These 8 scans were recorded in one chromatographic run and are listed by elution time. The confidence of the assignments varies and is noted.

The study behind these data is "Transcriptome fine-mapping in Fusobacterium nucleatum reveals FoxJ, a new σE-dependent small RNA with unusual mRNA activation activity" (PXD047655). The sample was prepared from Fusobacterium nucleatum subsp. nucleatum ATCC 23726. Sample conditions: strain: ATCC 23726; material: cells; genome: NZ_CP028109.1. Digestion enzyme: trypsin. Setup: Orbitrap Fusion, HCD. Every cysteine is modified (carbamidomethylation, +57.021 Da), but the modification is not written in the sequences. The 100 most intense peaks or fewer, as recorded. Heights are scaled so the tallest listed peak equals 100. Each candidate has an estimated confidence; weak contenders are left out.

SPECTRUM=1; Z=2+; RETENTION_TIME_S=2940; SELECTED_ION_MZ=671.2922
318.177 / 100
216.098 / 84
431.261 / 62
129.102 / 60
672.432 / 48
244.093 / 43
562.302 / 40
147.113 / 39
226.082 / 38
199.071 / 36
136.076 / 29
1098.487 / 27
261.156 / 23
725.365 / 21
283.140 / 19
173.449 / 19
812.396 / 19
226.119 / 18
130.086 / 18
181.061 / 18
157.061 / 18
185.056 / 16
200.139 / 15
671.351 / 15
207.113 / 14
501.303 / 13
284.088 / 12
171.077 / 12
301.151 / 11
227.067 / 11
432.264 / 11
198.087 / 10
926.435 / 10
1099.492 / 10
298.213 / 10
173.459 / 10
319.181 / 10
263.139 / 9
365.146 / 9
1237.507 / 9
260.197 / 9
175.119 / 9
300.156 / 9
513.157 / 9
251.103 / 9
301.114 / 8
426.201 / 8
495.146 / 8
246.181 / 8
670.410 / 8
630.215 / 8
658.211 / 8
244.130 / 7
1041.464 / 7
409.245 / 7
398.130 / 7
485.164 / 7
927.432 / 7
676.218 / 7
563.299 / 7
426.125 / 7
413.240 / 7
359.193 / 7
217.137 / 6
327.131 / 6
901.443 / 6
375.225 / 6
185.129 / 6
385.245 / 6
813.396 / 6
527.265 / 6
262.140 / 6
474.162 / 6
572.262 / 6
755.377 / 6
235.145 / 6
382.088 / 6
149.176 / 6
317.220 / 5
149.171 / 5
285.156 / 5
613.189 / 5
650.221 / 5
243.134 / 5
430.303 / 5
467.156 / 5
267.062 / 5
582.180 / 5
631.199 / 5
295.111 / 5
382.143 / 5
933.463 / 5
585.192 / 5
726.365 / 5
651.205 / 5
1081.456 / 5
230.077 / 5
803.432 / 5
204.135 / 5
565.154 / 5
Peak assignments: y1 (147.113), y2 (261.156), y3 (318.177), y4 (431.261), y5 (562.302), y6 (725.365), y7 (812.396), y8 (926.435), y9 (1041.464), y10 (1098.487), b2 (244.093), b3 (301.114), y1-H2O (129.102), y1-NH3 (130.086), y2-NH3 (244.130), y3-NH3 (301.151), y10-NH3 (1081.456), b2-H2O (226.082), b2-NH3 (227.067), b3-NH3 (284.088), b4-H2O (398.130), b5-NH3 (513.157), a2 (216.098), internal N(deam)N (230.077), internal SY (251.103), internal IGN (285.156), internal YM (295.111), internal NSY (365.146), internal SYM (382.143), Y immonium (136.076), y3 M+1 (319.181), y4 M+1 (432.264), y5 M+1 (563.299), y6 M+1 (726.365), y7 M+1 (813.396), y8 M+1 (927.432), y10 M+1 (1099.492)
Sequences that fit:
  NEGN(deam)NSYMIGNK (likely)
  NEGNN(deam)SYMIGNK (long shot)

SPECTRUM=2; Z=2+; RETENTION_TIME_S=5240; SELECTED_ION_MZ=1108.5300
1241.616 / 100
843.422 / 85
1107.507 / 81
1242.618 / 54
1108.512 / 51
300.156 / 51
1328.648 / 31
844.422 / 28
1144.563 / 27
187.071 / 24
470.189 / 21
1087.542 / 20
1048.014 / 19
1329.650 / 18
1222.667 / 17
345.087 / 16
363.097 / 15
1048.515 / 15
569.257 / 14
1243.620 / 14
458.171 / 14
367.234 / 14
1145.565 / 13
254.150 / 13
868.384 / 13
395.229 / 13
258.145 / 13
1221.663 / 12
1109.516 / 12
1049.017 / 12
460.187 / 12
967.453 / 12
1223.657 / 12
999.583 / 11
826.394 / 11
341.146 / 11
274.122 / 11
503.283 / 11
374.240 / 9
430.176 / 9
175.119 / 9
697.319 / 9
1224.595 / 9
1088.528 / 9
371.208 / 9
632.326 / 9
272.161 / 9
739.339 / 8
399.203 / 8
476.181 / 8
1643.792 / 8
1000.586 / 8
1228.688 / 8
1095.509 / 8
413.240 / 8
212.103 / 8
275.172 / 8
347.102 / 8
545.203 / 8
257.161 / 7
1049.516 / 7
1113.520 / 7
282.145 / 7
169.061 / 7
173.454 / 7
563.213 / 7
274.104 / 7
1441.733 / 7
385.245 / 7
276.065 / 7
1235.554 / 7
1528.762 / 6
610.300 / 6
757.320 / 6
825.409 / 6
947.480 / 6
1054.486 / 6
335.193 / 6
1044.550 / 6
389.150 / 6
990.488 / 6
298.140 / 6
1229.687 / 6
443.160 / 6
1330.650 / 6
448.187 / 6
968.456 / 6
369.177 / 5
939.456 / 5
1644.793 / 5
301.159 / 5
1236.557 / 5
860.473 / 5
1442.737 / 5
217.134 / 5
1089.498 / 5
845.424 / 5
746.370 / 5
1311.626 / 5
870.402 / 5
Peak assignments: y2 (275.172), y3 (374.240), y4 (503.283), y5 (632.326), y6 (746.370), y7 (843.422), y8 (990.488), y9 (1087.542), y10 (1144.563), y11 (1241.616), y12 (1328.648), y13 (1441.733), y14 (1528.762), y15 (1643.792), b2 (187.071), b3 (300.156), b4 (413.240), y2-H2O (257.161), y2-NH3 (258.145), y7-H2O (825.409), y7-NH3 (826.394), y11-NH3 (1224.595), y12-NH3 (1311.626), b2-H2O (169.061), b3-H2O (282.145), b4-H2O (395.229), b7-H2O (757.320), b8-H2O (870.402), b10-H2O (1054.486), a3 (272.161), a4 (385.245), internal PN (212.103), internal IC (274.122), internal CN(deam) (276.065), internal PNE (341.146), internal CN(deam)S-H2O (345.087), internal CN(deam)S (363.097), internal ICN(deam) (389.150), internal PGPF (399.203), internal PNEE (470.189), internal ICN(deam)S (476.181), internal PNEEV (569.257), internal PGPFPN (610.300), internal PNEEVQ (697.319), b3 M+1 (301.159), y7 M+1 (844.422), y7 M+2 (845.424), y10 M+1 (1145.565), y11 M+1 (1242.618), y11 M+2 (1243.620), y12 M+1 (1329.650), y12 M+2 (1330.650), y13 M+1 (1442.737), y15 M+1 (1644.793)
Sequences that fit:
  EGIICN(deam)SISPGPFPNEEVQK (near certain)

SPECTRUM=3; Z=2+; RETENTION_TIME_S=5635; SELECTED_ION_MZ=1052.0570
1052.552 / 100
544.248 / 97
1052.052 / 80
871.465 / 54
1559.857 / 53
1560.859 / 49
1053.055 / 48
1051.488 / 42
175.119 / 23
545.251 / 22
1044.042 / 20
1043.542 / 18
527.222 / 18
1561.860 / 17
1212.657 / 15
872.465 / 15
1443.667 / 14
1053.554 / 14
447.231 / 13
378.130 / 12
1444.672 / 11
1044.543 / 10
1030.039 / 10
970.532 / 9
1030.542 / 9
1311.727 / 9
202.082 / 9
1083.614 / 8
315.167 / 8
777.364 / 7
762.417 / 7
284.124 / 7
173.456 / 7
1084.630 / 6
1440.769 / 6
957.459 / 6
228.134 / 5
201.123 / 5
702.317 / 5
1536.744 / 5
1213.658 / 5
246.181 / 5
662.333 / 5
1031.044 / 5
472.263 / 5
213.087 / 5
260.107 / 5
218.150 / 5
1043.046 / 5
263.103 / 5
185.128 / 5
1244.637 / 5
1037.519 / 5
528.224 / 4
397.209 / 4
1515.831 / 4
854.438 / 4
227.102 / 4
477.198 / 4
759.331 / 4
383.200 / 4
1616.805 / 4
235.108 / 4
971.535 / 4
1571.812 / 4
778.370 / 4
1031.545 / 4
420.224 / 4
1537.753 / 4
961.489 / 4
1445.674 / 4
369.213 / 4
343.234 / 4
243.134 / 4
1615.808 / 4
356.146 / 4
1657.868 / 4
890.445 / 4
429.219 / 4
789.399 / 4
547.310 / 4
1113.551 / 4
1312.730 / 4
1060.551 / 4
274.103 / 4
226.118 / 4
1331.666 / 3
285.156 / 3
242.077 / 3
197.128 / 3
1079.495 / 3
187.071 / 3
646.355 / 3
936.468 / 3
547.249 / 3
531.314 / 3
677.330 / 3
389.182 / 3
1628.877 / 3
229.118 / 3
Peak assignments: y1 (175.119), y14 (1559.857), b4 (429.219), b5 (544.248), b7 (702.317), y3-NH3 (420.224), y15-NH3 (1657.868), b5-NH3 (527.222), b15-NH3 (1536.744), precursor-H2O++ (1043.046), precursor-NH3++ (1043.542), precursor++ (1052.052), internal TN(deam)G (274.103), internal NLS (315.167), b5-NH3 M+1 (528.224), b5 M+1 (545.251), precursor-NH3++ M+1 (1044.042), precursor-NH3++ M+2 (1044.543), precursor++ M+1 (1052.552), precursor++ M+2 (1053.055), precursor++ M+3 (1053.554), b15-NH3 M+1 (1537.753), y14 M+1 (1560.859), y14 M+2 (1561.860)
Sequences that fit:
  RGNTN(deam)GTPVNLSNLNIYVR (likely)

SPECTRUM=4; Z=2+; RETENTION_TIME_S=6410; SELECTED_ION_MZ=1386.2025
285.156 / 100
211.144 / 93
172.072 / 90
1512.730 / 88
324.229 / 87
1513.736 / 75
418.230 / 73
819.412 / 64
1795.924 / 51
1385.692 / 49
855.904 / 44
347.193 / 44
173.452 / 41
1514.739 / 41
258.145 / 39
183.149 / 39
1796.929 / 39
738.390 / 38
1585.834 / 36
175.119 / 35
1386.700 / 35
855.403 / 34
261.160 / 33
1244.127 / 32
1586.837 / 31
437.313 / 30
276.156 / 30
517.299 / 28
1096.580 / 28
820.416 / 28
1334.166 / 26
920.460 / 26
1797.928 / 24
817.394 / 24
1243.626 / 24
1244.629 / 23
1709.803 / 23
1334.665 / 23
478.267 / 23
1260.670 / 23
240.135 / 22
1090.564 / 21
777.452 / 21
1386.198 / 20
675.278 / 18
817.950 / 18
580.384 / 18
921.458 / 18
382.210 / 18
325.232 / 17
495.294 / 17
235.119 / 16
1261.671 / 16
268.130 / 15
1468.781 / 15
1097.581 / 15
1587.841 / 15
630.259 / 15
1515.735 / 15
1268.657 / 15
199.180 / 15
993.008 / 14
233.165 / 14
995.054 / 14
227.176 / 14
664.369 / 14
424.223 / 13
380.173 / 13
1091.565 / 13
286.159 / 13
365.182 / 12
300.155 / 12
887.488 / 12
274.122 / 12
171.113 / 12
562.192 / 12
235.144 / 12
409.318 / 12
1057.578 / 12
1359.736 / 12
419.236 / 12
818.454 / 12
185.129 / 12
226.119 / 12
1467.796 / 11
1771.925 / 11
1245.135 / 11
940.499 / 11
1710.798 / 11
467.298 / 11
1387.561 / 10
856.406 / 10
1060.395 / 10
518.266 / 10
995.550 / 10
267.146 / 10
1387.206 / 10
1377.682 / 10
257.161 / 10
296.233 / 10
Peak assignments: y2 (276.156), y3 (347.193), y4 (418.230), y5 (517.299), y6 (664.369), y7 (777.452), y22++ (1243.626), b2 (172.072), b3 (285.156), b4 (382.210), b5 (495.294), y2-H2O (258.145), b3-H2O (267.146), b3-NH3 (268.130), b4-NH3 (365.182), b5-NH3 (478.267), a3 (257.161), a5 (467.298), precursor++ (1385.692), internal IPL (324.229), internal IPLI (437.313), b3 M+1 (286.159), internal IPL M+1 (325.232), y4 M+1 (419.236), y22++ M+1 (1244.127), y22++ M+2 (1244.629), y22++ M+3 (1245.135), precursor++ M+1 (1386.198), precursor++ M+2 (1386.700), precursor++ M+3 (1387.206)
Sequences that fit:
  NGIPLIIVDDENRENEGDLFVAAEK isolated at M+1 (likely)
  NGIPLIIVDDENRENEGDIFVAAEK isolated at M+1 (long shot)

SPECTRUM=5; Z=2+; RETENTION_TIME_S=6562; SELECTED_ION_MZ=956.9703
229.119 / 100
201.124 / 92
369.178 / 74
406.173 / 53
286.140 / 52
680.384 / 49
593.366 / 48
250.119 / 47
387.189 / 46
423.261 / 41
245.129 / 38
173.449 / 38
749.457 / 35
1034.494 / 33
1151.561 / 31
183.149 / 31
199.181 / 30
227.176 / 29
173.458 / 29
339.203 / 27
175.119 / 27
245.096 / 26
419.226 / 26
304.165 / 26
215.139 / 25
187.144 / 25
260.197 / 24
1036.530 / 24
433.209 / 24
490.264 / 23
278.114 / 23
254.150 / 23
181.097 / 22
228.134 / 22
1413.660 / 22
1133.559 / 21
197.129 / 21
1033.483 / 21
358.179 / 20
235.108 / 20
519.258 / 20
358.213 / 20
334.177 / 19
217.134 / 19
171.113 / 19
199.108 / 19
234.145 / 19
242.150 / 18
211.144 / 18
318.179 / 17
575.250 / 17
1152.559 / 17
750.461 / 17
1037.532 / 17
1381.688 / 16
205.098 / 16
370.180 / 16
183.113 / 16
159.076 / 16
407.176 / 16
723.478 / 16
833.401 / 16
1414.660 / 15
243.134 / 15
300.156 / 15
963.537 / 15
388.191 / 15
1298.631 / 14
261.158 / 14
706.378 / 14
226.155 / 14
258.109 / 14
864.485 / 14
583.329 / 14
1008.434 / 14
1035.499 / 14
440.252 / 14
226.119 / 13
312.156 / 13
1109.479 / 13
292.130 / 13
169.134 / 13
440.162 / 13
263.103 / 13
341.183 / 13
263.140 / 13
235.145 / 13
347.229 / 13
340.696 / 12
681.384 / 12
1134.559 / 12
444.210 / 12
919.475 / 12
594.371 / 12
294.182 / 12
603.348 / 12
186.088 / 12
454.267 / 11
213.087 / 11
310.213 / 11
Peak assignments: y2 (260.197), y3 (423.261), y5 (593.366), y7 (749.457), y8 (864.485), y9++ (490.264), y10 (1036.530), y11 (1151.561), y12 (1298.631), y13 (1413.660), b2 (229.119), b3 (286.140), b4 (387.189), y11-H2O (1133.559), b4-H2O (369.178), a2 (201.124), internal GIY (334.177), b4-H2O M+1 (370.180), b4 M+1 (388.191), y5 M+1 (594.371), y7 M+1 (750.461), y10 M+1 (1037.532), y11-H2O M+1 (1134.559), y11 M+1 (1152.559), y13 M+1 (1414.660)
Sequences that fit:
  DLGTIDFN(deam)GDDGVGIYLK (very likely)

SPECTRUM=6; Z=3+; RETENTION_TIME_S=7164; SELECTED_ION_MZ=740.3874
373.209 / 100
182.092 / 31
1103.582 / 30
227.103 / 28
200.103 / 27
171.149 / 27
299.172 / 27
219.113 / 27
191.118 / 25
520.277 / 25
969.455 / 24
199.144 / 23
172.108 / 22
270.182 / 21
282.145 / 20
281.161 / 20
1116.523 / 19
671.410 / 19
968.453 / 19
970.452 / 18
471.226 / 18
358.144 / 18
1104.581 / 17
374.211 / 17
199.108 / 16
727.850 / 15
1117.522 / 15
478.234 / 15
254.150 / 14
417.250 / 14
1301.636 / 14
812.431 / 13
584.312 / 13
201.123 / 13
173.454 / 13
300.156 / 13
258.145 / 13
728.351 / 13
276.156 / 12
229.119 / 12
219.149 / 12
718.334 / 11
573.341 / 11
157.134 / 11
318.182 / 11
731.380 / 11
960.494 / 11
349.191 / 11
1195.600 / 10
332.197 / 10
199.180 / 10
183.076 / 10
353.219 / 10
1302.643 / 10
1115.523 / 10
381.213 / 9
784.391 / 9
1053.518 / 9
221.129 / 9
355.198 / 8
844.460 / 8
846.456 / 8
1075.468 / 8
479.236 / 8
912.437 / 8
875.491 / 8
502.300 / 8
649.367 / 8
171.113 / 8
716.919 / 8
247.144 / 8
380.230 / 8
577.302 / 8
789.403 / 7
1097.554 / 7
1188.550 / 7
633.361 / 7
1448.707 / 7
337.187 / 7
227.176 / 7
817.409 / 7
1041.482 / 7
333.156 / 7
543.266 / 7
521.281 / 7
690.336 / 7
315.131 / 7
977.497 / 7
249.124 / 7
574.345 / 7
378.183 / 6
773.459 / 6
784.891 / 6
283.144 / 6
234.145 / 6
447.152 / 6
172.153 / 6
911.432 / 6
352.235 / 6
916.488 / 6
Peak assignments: y2 (276.156), y3 (373.209), y4 (520.277), y5 (633.361), y7 (875.491), y9 (1103.582), y16++ (960.494), b2 (200.103), b3 (299.172), y2-H2O (258.145), y3-H2O (355.198), b2-H2O (182.092), b2-NH3 (183.076), b3-H2O (281.161), b3-NH3 (282.145), b4-H2O (380.230), b4-NH3 (381.213), b8-H2O (846.456), b10-H2O (1097.554), b11-NH3 (1195.600), b13-H2O++ (727.850), b14-H2O++ (784.391), a2 (172.108), internal AVV (270.182), internal FAN (333.156), internal PME (358.144), internal AVVF (417.250), internal PMEI (471.226), internal PMEIL (584.312), internal PMEILF (731.380), y3 M+1 (374.211), y4 M+1 (521.281), b13-H2O++ M+1 (728.351), b14-H2O++ M+1 (784.891), y9 M+1 (1104.581)
Sequences that fit:
  QAVVFTFANHPMEILFPEK isolated at M+1 (very likely)

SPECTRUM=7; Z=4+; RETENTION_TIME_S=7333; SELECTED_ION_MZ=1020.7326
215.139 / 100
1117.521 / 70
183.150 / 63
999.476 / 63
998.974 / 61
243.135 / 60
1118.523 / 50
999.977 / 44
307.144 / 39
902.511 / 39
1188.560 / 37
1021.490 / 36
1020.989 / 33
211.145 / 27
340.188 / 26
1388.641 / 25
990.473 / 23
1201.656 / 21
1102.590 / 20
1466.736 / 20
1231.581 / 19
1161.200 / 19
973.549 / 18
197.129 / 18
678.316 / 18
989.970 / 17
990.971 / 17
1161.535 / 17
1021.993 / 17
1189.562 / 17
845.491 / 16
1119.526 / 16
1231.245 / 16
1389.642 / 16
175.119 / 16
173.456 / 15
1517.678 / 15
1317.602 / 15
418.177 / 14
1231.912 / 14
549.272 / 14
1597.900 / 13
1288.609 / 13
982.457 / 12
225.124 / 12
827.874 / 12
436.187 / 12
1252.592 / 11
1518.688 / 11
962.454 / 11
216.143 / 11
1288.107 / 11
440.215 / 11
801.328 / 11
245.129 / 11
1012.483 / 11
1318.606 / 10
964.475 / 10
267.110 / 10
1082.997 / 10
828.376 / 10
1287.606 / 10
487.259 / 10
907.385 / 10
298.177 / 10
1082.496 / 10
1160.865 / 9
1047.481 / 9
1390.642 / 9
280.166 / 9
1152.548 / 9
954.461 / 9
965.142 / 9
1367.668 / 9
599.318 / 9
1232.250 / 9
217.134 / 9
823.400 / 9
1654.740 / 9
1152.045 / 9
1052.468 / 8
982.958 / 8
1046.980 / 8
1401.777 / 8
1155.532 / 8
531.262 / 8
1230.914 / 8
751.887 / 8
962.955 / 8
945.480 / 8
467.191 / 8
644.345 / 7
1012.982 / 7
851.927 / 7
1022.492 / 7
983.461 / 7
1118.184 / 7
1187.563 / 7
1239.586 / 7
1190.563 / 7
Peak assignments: y2 (307.144), y3 (436.187), y4 (549.272), y5 (678.316), y7 (907.385), y9 (1117.521), y10 (1188.560), y11 (1317.602), y12 (1388.641), y13 (1517.678), y14 (1654.740), y14++ (827.874), y30+++ (1160.865), y32+++ (1230.914), b2 (243.135), b4 (487.259), y3-H2O (418.177), y4-H2O (531.262), b2-H2O (225.124), a2 (215.139), internal PI-CO (183.150), internal PI (211.145), internal FP-CO (217.134), internal FP (245.129), internal HE (267.110), internal PIE (340.188), internal PLND (440.215), internal HEAE (467.191), a2 M+1 (216.143), y14++ M+1 (828.376), y9 M+1 (1118.523), y9 M+2 (1119.526), y30+++ M+1 (1161.200), y30+++ M+2 (1161.535), y10 M+1 (1189.562), y10 M+2 (1190.563), y32+++ M+1 (1231.245), y32+++ M+2 (1231.581), y32+++ M+3 (1231.912), y11 M+1 (1318.606), y12 M+1 (1389.642), y12 M+2 (1390.642), y13 M+1 (1518.688)
Sequences that fit:
  EIFPIESSN(deam)GDVRLEYIGYELHEAEAPLNDELECK (likely)
  EIFPIESSNGDVRLEYIGYELHEAEAPLNDELECK isolated at M+1 (long shot)

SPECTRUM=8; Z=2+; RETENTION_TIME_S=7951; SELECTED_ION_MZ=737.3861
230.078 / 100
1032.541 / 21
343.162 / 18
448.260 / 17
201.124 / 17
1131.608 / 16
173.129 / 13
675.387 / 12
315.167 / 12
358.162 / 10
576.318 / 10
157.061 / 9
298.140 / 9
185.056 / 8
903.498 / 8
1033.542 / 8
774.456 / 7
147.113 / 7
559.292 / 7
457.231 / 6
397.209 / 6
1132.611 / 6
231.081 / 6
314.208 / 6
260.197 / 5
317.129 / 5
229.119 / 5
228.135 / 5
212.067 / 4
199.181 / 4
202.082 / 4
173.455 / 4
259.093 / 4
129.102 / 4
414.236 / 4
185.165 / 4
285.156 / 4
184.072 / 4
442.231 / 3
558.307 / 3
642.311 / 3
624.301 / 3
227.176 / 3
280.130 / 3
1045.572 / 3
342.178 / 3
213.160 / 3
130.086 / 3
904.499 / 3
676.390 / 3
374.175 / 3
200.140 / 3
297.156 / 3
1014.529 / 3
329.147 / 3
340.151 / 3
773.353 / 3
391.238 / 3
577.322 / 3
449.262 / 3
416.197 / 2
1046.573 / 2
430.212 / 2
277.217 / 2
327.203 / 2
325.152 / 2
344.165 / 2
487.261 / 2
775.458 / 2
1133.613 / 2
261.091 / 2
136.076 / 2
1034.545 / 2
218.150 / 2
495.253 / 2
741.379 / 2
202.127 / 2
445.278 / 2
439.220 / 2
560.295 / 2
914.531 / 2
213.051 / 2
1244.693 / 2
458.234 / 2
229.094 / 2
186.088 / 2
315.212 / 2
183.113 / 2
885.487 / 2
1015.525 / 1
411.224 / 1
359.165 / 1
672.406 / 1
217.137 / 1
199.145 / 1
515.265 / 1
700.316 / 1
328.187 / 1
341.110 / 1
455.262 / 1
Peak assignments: y1 (147.113), y2 (260.197), y3 (391.238), y4 (448.260), y5 (576.318), y6 (675.387), y7 (774.456), y8 (903.498), y9 (1032.541), y10 (1131.608), y11 (1244.693), b2 (230.078), b3 (343.162), b4 (442.231), b6 (700.316), y1-H2O (129.102), y1-NH3 (130.086), y5-NH3 (559.292), y8-H2O (885.487), y9-H2O (1014.529), b2-H2O (212.067), b2-NH3 (213.051), b3-H2O (325.152), a2 (202.082), a3 (315.167), a4 (414.236), internal IV-CO (185.165), internal QG (186.088), internal VV (199.145), internal NI-CO (200.140), internal VE-CO (201.124), internal IV (213.160), internal NI (228.135), internal VE (229.119), internal EE (259.093), internal VQG (285.156), internal QGM (317.129), internal NIV (327.203), internal EVV (328.187), internal VEE-H2O (340.151), internal VEE (358.162), internal VQGM (416.197), internal QGMI (430.212), internal VEEV (457.231), internal VE-CO M+1 (202.127), b2 M+1 (231.081), b3 M+1 (344.165), internal VEE M+1 (359.165), y4 M+1 (449.262), internal VEEV M+1 (458.234), y5-NH3 M+1 (560.295), y5 M+1 (577.322), y6 M+1 (676.390), y7 M+1 (775.458), y8 M+1 (904.499), y9-H2O M+1 (1015.525), y9 M+1 (1033.542), y9 M+2 (1034.545), y10 M+1 (1132.611), y10 M+2 (1133.613)
Sequences that fit:
  N(deam)NIVEEVVQGMIK (toss-up)
  NN(deam)IVEEVVQGMIK (toss-up)